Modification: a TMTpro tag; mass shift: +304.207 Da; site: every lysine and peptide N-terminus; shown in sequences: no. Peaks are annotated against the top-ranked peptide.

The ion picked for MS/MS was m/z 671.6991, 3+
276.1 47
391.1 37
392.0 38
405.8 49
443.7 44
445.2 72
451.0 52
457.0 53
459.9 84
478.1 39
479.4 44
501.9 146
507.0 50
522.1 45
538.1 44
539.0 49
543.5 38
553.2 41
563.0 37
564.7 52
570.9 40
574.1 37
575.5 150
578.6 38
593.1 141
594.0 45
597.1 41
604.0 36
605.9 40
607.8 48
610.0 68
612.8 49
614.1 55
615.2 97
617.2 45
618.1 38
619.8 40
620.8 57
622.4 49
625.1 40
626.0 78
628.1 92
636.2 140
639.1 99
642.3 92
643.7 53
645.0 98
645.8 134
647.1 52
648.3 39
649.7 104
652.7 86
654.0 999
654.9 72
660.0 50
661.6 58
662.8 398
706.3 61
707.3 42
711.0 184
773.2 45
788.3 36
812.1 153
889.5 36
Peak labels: 276.1 -> y2 +TR, 391.1 -> y3 +D, 593.1 -> y5 +DS, 662.8 -> y12++, 889.5 -> b6, 501.9 -> b7++ +L, 575.5 -> b8++ +F, 711.0 -> b11++ +SAL, 812.1 -> b13++ +DS, 654.0 -> y12-H2O++ or b10++, 594.0 -> y5 isotope
Rank 1: SPLSSILFSALDSDTR
Confidence: 99%
PTMs: only the fixed ones
Theoretical neutral mass: 2012.0751 Da
Cleavages seen: 7 of 15
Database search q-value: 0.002
Neutral mass: 2012.075 Da

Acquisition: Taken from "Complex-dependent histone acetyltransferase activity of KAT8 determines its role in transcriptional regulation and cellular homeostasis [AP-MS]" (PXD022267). Sample from Homo sapiens. Recorded for this sample: strain: THP-1; material: cells, anti-FLAG immunoprecipitate; treatment: anti-FLAG pull-down; mixed bait: parental, FLAG-KANSL2, FLAG-KANSL3, FLAG-KAT8. The sample was digested using trypsin. Spectra from Orbitrap Fusion Lumos, fragmentation method CID. Fragment m/z values are accurate only to about 0.5.